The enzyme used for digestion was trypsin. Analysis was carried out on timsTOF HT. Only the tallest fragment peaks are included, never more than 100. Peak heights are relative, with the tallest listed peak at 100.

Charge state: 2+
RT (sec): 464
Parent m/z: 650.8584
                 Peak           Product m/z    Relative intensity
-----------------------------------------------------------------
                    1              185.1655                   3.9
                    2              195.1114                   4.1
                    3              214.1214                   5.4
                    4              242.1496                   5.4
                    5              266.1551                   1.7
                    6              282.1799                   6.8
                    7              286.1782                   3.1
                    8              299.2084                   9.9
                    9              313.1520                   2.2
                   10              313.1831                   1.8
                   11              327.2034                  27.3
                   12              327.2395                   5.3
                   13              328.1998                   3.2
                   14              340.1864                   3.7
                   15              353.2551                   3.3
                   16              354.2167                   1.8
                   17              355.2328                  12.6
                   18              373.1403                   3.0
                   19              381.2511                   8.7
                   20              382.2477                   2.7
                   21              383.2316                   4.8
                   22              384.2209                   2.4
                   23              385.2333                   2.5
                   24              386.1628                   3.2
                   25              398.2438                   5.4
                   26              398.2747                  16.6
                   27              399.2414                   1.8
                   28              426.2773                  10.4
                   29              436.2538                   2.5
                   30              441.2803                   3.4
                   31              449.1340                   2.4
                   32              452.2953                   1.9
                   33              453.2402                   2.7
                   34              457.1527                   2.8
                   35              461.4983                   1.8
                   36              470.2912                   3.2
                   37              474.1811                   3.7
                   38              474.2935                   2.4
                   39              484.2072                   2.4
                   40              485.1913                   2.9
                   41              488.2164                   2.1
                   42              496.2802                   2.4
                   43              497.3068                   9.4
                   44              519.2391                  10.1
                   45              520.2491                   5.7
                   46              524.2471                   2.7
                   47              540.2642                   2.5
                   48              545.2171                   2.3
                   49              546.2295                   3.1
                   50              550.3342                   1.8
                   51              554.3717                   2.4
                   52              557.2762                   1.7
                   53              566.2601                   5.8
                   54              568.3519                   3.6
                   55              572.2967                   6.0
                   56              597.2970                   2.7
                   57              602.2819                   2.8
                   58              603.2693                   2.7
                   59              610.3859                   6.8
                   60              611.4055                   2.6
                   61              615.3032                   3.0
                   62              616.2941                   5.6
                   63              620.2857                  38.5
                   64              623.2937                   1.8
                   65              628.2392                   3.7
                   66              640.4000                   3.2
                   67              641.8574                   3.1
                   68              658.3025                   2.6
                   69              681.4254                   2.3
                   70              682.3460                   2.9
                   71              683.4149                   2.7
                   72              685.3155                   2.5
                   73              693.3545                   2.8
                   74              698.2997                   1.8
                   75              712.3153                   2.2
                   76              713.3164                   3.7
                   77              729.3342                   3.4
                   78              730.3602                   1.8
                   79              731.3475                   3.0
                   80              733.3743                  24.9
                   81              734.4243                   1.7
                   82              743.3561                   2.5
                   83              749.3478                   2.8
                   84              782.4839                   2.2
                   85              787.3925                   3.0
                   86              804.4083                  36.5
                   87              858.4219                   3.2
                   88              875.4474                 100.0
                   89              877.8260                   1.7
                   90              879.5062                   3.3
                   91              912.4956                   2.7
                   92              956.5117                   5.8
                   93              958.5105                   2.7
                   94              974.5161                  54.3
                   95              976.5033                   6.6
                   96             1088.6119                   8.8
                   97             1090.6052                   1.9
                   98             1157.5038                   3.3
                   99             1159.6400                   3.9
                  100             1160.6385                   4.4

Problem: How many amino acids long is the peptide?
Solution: The peptide has 13 residues.

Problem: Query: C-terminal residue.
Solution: Lysine (K)

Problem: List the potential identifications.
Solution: AAALVAALTNEEK - 99%

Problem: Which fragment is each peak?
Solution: y4 = 519.2391; y5 = 620.2857; y6 = 733.3743; y7 = 804.4083; y8 = 875.4474; y9 = 974.5161; b3 = 214.1214; b4 = 327.2034; b5 = 426.2773; b6 = 497.3068; b7 = 568.3519; b8 = 681.4254; b9 = 782.4839; y5-H2O = 602.2819; y5-NH3 = 603.2693; y7-NH3 = 787.3925; y8-NH3 = 858.4219; y9-H2O = 956.5117; b7-H2O = 550.3342; b10-NH3 = 879.5062; a4 = 299.2084; a5 = 398.2747; parent-H2O 2+ = 641.8574; internal VAA = 242.1496; internal ALT = 286.1782; internal AALV = 355.2328; internal TNEE = 474.1811

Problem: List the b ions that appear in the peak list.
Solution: b3, b4, b5, b6, b7, b8 and b9.

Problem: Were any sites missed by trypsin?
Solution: It has none.

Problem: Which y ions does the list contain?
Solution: y4, y5, y6, y7, y8 and y9.

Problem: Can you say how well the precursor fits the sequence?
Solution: The m/z should be 650.8590 in theory, so the error is -0.9 ppm.